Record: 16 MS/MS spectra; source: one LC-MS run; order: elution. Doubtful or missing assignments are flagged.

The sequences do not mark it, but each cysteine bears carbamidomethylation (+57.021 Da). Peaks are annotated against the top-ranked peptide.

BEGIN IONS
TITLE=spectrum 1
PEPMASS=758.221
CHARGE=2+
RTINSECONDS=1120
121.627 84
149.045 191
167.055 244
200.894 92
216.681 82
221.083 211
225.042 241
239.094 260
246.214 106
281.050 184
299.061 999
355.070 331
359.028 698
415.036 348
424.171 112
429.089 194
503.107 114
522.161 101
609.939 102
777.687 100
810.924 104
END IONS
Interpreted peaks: no assignments
Assignment: no confident match

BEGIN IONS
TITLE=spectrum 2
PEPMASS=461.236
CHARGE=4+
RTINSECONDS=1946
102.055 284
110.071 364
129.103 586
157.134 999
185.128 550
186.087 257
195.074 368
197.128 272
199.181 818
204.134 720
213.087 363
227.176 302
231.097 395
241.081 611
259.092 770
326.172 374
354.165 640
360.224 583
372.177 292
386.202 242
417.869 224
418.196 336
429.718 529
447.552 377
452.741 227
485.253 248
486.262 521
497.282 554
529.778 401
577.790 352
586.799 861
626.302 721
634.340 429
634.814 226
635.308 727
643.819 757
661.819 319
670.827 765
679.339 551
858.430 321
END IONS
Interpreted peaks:
204.134	y2
360.224	y4
497.282	y5
634.340	y6
386.202	y7(2+)
858.430	y8
429.718	y8(2+)
486.262	y9(2+)
529.778	y10(2+)
586.799	y12(2+)
643.819	y13(2+)
679.339	y14(2+)
259.092	b2
372.177	b3
129.103	y1-H2O
577.790	y12-H2O(2+)
634.814	y13-H2O(2+)
635.308	y13-NH3(2+)
670.827	y14-NH3(2+)
241.081	b2-H2O
354.165	b3-H2O
102.055	a1
231.097	a2
157.134	internal LA-CO
185.128	internal LA
186.087	internal AN
199.181	internal IL-CO
227.176	internal IL
110.071	immonium H
Assignment: EEILANGGSLSHHHGVGK
Match confidence: 99%

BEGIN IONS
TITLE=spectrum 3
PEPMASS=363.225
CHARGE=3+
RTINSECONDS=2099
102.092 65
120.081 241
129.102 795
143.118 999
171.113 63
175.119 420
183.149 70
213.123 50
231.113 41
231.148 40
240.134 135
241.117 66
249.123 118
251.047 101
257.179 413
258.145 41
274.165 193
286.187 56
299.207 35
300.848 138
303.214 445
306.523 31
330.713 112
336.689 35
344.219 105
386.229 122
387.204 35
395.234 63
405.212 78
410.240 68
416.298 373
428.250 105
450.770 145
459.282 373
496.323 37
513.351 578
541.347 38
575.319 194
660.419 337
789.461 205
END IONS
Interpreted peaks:
175.119	y1
303.214	y2
416.298	y3
513.351	y4
257.179	y4(2+)
660.419	y5
330.713	y5(2+)
428.250	b4
575.319	b5
336.689	b6(2+)
286.187	y2-NH3
496.323	y4-NH3
410.240	b4-H2O
120.081	immonium F
Assignment: DLAKFPLKR
Match confidence: 99%

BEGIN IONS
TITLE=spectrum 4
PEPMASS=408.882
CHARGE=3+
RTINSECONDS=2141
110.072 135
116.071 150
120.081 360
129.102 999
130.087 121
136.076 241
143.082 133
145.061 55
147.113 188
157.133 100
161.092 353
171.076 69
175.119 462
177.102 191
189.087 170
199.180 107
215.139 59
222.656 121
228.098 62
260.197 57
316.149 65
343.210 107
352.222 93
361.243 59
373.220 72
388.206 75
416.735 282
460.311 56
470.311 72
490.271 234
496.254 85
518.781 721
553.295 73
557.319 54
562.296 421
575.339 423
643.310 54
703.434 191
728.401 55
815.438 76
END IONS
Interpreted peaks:
175.119	y1
222.656	y3(2+)
373.220	y6(2+)
416.735	y7(2+)
490.271	y8(2+)
518.781	y9(2+)
562.296	y10(2+)
189.087	b2
728.401	y6-NH3
815.438	y7-NH3
553.295	y10-H2O(2+)
171.076	b2-H2O
228.098	b3-H2O
161.092	a2
145.061	internal SG
120.081	immonium F
Assignment: TSGFSTAEIRR
Match confidence: 99%

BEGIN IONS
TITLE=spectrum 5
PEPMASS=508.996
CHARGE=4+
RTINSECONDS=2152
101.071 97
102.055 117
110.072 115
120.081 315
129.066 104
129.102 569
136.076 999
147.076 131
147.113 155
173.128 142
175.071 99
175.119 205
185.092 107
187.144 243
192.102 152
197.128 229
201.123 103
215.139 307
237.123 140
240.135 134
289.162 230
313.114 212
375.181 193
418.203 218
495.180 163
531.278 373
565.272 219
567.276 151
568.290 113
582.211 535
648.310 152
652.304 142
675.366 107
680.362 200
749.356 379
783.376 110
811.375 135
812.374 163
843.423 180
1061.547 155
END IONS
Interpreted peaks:
175.119	y1
289.162	y2
418.203	y3
565.272	y4
652.304	y5
749.356	y6
375.181	y6(2+)
568.290	y14(3+)
313.114	b3-H2O
101.071	a1
102.055	immonium E
120.081	immonium F
Assignment: QSDPDKNLEKEPSFENR
Match confidence: 90%

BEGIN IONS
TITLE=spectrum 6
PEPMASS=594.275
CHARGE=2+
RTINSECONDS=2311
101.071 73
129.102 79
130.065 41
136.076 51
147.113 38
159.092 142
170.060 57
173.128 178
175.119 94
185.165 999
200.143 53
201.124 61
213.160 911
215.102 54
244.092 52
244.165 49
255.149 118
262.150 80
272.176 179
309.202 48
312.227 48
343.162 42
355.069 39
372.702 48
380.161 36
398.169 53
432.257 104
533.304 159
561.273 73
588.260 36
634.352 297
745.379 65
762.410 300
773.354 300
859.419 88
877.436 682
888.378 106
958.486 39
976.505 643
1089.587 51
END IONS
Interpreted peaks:
175.119	y1
561.273	y5
773.354	y7
888.378	y8
272.176	a2
159.092	immonium W
Assignment: WLDPDNSANR
Match confidence: 90%

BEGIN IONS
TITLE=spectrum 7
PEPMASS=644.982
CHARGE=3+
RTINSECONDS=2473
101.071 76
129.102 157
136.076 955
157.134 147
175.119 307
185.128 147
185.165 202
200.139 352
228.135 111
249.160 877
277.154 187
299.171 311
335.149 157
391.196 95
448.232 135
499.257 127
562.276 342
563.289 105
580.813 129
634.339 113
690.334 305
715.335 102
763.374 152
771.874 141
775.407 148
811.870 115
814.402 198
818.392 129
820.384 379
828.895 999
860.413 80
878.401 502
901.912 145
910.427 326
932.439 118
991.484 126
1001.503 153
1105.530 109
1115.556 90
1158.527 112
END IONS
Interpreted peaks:
175.119	y1
335.149	y2
448.232	y3
562.276	y4
690.334	y5
818.392	y6
932.439	y7
1158.527	y9
715.335	y11(2+)
771.874	y12(2+)
828.895	y13(2+)
910.427	y14(2+)
277.154	b2
391.196	b3
775.407	b6
1001.503	b8
820.384	y13-NH3(2+)
901.912	y14-NH3(2+)
249.160	a2
200.139	internal NI-CO
228.135	internal NI
101.071	immonium Q
136.076	immonium Y
Assignment: LYNIRDPENQQNLCR
Match confidence: 99%
Probable second peptide in the scan: LANIDEAM(ox)LQR (2+), giving b2 185.128, b3 299.171, y6 763.374, y7 878.401, y8 991.484, y9 1105.530

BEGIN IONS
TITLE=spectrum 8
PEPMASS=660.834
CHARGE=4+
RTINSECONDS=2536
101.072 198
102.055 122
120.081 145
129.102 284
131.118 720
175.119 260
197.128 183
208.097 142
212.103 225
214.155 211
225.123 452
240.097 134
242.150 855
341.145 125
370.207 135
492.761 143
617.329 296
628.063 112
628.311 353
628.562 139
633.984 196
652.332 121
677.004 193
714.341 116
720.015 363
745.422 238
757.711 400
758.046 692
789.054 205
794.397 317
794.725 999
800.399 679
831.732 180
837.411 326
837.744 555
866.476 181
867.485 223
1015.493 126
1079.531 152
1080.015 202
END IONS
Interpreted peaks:
175.119	y1
617.329	y5
745.422	y6
633.984	y15(3+)
677.004	y16(3+)
1079.531	y17(2+)
720.015	y17(3+)
757.711	y18(3+)
800.399	y19(3+)
242.150	b2
370.207	b3
492.761	y8-NH3(2+)
225.123	b2-NH3
214.155	a2
101.072	immonium Q
102.055	immonium E
758.046	y18(3+) iso1
Assignment: LQQLEEVRQQEEEQQKEELAR
Match confidence: 90%

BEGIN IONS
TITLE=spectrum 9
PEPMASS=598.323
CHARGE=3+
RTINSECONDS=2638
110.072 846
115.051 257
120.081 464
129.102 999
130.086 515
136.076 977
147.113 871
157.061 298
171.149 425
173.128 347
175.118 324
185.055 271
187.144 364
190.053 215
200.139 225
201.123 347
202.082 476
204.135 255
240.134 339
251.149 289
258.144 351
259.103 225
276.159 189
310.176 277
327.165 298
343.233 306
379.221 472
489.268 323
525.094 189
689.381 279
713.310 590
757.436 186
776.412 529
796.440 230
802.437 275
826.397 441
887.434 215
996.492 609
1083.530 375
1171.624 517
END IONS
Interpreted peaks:
147.113	y1
276.159	y2
489.268	y4
689.381	y6
776.412	y7
1171.624	y11
796.440	y15(2+)
202.082	b2
259.103	b3
129.102	y1-H2O
130.086	y1-NH3
258.144	y2-H2O
185.055	b2-NH3
887.434	b9-NH3
110.072	immonium H
Assignment: SNGLIHPANISTVNVEK
Match confidence: 99%

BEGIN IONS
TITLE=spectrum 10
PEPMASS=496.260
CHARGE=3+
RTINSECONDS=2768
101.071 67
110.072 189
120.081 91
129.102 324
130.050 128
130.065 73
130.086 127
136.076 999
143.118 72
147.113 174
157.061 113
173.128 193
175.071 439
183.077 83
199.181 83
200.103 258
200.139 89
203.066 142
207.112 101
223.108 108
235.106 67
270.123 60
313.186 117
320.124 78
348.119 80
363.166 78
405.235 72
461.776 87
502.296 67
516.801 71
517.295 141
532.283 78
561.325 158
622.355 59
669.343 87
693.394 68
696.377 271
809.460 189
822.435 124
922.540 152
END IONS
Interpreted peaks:
147.113	y1
502.296	y4
696.377	y6
809.460	y7
405.235	y7(2+)
922.540	y8
461.776	y8(2+)
561.325	y10(2+)
203.066	b2
129.102	y1-H2O
130.086	y1-NH3
517.295	y9-NH3(2+)
348.119	b3-H2O
175.071	a2
200.103	internal AQ
207.112	internal YA-CO
235.106	internal YA
313.186	internal AQL
363.166	internal YAQ
101.071	immonium Q
110.072	immonium H
136.076	immonium Y
Assignment: DSYAQLLGHQNLK
Match confidence: 99%

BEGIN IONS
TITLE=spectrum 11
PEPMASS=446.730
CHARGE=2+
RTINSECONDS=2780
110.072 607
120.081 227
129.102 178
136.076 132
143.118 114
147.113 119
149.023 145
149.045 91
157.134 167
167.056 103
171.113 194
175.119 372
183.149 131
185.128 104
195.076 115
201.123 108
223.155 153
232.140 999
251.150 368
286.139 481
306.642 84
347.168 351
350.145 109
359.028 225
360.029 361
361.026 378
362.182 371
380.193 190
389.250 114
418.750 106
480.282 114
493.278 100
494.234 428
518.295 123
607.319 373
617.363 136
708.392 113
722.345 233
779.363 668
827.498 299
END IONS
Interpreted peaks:
175.119	y1
607.319	y5
722.345	y6
779.363	y7
171.113	b2
286.139	b3
143.118	a2
Assignment: LGDM(ox)IATR
Match confidence: 90%

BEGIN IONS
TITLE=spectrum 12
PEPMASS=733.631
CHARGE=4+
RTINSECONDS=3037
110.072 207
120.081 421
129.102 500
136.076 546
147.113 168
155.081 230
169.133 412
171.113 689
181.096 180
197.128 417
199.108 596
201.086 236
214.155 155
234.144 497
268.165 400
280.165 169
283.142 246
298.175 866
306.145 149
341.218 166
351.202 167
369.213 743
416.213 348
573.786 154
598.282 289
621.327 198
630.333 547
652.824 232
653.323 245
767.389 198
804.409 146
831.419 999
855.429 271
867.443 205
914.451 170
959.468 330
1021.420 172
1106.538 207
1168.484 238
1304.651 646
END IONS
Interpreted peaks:
147.113	y1
234.144	y2
831.419	y8
416.213	y8(2+)
959.468	y10
1106.538	y11
1304.651	y13
652.824	y13(2+)
199.108	b2
298.175	b3
369.213	b4
129.102	y1-H2O
181.096	b2-H2O
280.165	b3-H2O
351.202	b4-H2O
171.113	a2
341.218	a4
155.081	internal PG
169.133	internal PV-CO
197.128	internal PV
268.165	internal PVA
283.142	internal PGQ
306.145	internal TFG
598.282	internal PGQSLD
110.072	immonium H
120.081	immonium F
653.323	y13(2+) iso1
Assignment: TPVAPGPPSHFSPNKLPTFGAPGQSLDSK
Match confidence: 90%

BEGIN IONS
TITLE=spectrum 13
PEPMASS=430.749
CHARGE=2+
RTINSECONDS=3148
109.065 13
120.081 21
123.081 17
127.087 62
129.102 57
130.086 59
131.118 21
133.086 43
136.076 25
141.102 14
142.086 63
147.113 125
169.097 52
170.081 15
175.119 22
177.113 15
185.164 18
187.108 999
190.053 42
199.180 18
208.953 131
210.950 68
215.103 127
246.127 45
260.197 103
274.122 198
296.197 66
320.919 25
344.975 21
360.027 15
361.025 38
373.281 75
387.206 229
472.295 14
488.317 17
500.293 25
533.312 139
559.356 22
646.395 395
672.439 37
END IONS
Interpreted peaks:
147.113	y1
260.197	y2
373.281	y3
533.312	y4
646.395	y5
215.103	b2
129.102	y1-H2O
130.086	y1-NH3
187.108	a2
246.127	internal LC-CO
274.122	internal LC
387.206	internal LCL
500.293	internal LCLI
Assignment: DVLCLIK
Match confidence: 99%

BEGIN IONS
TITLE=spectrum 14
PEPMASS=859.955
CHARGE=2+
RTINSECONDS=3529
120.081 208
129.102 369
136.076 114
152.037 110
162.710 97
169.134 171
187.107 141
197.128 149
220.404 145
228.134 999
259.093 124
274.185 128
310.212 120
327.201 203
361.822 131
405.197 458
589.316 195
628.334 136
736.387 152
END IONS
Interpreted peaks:
405.197	y3
589.316	y5
736.387	y6
228.134	b2
327.201	b3
259.093	y2-H2O
187.107	internal VS
120.081	immonium F
Assignment: LNVSQNDVLFALKEE
Match confidence: 90%

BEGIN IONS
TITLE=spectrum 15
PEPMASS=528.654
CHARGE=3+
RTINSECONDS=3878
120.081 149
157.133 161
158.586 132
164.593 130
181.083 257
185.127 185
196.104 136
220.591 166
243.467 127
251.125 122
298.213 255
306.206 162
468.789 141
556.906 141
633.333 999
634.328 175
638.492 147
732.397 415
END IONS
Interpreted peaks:
633.333	y6
732.397	y7
185.127	b2
298.213	b3
157.133	a2
Assignment: LALLLSQLVGSQSVR
Match confidence: 90%

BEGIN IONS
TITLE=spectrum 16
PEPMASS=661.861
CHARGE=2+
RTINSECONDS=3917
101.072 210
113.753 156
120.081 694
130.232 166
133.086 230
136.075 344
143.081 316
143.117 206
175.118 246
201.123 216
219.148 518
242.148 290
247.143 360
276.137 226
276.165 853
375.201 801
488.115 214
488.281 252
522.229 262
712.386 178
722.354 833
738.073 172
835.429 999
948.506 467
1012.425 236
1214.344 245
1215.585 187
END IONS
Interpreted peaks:
175.118	y1
276.165	y2
522.229	y4
722.354	y6
835.429	y7
948.506	y8
247.143	b2
375.201	b3
488.281	b4
219.148	a2
201.123	internal IS
242.148	internal QL
101.072	immonium Q
120.081	immonium F
Assignment: VFQLISLMDTR
Match confidence: 99%

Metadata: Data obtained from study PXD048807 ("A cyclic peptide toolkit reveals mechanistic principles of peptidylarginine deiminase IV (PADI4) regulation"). The sample is from Mus musculus. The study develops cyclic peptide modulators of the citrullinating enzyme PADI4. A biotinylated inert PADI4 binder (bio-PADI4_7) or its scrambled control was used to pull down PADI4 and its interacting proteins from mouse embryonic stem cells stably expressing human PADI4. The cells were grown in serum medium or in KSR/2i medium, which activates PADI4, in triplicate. The digest was prepared with trypsin. Instrument: Q Exactive, HCD.